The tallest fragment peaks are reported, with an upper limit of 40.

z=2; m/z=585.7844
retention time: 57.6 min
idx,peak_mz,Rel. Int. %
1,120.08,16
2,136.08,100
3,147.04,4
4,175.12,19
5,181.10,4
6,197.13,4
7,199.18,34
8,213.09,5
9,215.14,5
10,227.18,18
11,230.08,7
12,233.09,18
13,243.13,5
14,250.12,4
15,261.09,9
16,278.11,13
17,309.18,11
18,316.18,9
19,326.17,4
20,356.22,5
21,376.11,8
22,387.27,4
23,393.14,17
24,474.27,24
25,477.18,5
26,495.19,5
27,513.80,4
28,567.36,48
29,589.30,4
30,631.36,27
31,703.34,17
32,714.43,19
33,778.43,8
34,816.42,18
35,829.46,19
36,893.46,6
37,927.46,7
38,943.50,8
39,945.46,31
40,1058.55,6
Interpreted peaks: 120.08 imm F, 136.08 imm Y, 175.12 y1, 230.08 internal ND, 250.12 a2, 261.09 b2-NH3, 278.11 b2, 316.18 y5++, 376.11 b3-NH3, 387.27 y3, 393.14 b3, 567.36 y5-CH4SO, 631.36 y5, 714.43 y6-CH4SO, 778.43 y6, 829.46 y7-CH4SO, 893.46 y7, 943.50 y8-CH4SO
Candidate sequences:
  YNDFPM[+15.9949]IVR (high)
Modified residues: oxidation on M6
Elemental formula: C53H79N13O15S
Precursor error: +0.3 ppm
Bonds covered: 5 of 8
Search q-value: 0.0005
Order not fixed by the main ion series: Y1-N2, P5-M6, I7-V8

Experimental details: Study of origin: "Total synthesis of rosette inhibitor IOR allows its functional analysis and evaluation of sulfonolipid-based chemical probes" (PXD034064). Proteolysis: trypsin.